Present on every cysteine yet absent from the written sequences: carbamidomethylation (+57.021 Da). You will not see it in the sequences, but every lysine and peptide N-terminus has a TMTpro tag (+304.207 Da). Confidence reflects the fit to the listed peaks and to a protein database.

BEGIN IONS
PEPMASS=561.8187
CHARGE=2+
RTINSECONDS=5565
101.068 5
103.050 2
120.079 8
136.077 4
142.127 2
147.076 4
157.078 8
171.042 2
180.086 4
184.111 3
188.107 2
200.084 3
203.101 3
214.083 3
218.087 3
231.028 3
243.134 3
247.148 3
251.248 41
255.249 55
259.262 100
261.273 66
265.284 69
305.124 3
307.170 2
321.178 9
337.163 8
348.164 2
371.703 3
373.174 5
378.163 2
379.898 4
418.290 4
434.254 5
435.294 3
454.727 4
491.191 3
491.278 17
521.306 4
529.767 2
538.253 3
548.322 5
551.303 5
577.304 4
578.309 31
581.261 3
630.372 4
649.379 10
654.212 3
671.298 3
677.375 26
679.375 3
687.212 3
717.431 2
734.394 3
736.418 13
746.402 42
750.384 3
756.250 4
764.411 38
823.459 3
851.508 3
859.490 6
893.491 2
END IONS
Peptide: EGSVSIVGA, high
PTMs: only the fixed ones
Chemical formula: C42[13C]7H84N10[15N]2O17
Mass error: -2.2 ppm
Cleavages seen: 6 of 8
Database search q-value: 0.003
Species: Cricetulus griseus
Cleavage: one end was not made by the enzyme
Residues whose order the peaks leave open: I6-V7, G8-A9
Explained peaks: 147.076 is y2+, 434.254 is b1+, 491.278 is b2+, 578.309 is b3+, 649.379 is a4+, 677.375 is b4+, 736.418 is a5+, 746.402 is b5-H2O+, 764.411 is b5+, 859.490 is b6-H2O+

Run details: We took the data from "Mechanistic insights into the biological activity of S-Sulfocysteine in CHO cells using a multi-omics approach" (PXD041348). Derived from Cricetulus griseus. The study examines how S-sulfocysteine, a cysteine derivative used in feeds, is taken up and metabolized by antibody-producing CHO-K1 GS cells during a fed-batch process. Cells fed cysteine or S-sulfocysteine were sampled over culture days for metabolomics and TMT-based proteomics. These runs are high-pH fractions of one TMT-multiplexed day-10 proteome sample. Conditions of this sample: run type: fraction series; strain: CHO-K1 GS; material: cells; extract: tryptic peptides, high pH reversed-phase fraction; fraction: fraction 1. Protein cleavage by trypsin. Tandem mass spectra were obtained on timsTOF Pro.